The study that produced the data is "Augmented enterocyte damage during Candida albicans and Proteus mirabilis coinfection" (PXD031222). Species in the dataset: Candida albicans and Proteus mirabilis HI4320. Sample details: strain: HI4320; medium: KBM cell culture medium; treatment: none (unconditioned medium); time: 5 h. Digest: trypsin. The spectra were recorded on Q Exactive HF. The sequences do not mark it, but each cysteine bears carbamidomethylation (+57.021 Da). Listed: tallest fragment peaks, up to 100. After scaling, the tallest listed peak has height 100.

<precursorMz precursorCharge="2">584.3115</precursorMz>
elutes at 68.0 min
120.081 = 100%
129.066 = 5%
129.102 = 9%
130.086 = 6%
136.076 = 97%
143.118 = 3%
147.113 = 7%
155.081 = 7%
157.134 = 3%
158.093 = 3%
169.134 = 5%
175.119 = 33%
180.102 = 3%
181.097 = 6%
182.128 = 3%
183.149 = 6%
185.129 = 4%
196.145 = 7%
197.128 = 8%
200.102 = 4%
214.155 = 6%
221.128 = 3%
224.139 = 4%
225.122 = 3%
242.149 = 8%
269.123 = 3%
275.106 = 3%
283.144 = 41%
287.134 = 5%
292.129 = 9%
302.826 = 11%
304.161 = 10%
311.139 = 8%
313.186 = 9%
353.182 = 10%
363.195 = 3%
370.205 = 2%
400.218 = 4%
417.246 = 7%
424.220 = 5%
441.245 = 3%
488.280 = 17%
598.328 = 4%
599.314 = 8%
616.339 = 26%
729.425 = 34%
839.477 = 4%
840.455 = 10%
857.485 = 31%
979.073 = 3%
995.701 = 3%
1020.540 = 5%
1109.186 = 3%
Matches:
#1 FYQLQAIER (prob. 0.99)
Formula: C54H82N14O15; Theoretical neutral mass: 1166.6084 Da; Intensity explained: 79%; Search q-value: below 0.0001; From protein: GTPase HflX (hflX, B4F267); Protein's organism: Proteus mirabilis; Precursor neutral mass: 1166.608 Da
Fragment assignments: 175.119 y1 | 304.161 y2 | 417.246 y3 | 488.280 y4 | 616.339 y5 | 729.425 y6 | 857.485 y7 | 1020.540 y8 | 311.139 b2 | 158.093 y1-NH3 | 287.134 y2-NH3 | 400.218 y3-NH3 | 598.328 y5-H2O | 599.314 y5-NH3 | 839.477 y7-H2O | 840.455 y7-NH3 | 283.144 a2 | 157.134 int AI-CO | 185.129 int AI | 200.102 int QA | 214.155 int QL-CO | 242.149 int QL | 292.129 int YQ | 313.186 int LQA | 441.245 int QLQA | 120.081 immonium F | 136.076 immonium Y